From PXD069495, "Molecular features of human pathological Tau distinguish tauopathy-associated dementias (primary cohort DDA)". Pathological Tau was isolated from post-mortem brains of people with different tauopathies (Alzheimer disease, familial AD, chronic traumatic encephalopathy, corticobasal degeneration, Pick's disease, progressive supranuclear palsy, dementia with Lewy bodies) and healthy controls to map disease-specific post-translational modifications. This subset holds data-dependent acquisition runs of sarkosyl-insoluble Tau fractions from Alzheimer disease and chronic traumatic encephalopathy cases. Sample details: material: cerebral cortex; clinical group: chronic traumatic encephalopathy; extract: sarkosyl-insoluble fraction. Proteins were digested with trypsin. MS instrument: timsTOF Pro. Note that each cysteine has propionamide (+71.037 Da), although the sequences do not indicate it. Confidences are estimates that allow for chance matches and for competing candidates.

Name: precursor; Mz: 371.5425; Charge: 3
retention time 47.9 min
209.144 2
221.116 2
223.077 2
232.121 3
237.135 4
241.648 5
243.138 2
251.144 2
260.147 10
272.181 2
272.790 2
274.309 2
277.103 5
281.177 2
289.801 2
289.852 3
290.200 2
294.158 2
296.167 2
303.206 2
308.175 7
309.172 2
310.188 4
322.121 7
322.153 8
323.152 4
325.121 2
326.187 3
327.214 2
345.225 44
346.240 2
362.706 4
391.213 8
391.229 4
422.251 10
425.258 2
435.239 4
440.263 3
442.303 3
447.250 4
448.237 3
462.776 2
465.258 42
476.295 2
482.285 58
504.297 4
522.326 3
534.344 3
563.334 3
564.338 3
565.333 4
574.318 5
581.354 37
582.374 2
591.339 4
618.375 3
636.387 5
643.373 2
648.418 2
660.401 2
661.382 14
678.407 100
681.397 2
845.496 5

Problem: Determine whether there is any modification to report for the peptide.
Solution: None.

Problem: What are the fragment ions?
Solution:
  678.41 y6
  482.29 y4
  345.23 y3
  465.26 y4-NH3
  581.35 y5
  661.38 y6-NH3
  391.21 internal PVHG
  322.12 b2
  308.18 internal HGI
  241.65 y4 2+
  504.30 internal PVHGI
  237.14 internal VH
  294.16 internal VHG
  327.21 y3-H2O

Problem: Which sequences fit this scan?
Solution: {"FCIPVHGIR": "99%"}

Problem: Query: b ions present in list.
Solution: b2.

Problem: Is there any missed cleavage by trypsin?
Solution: It has none.

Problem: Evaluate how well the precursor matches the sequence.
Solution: The calculated value is m/z 371.5393, and the resulting error is +8.6 ppm.

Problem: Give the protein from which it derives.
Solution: Inositol monophosphatase 1 (IMPA1, P29218), residues 183 to 191.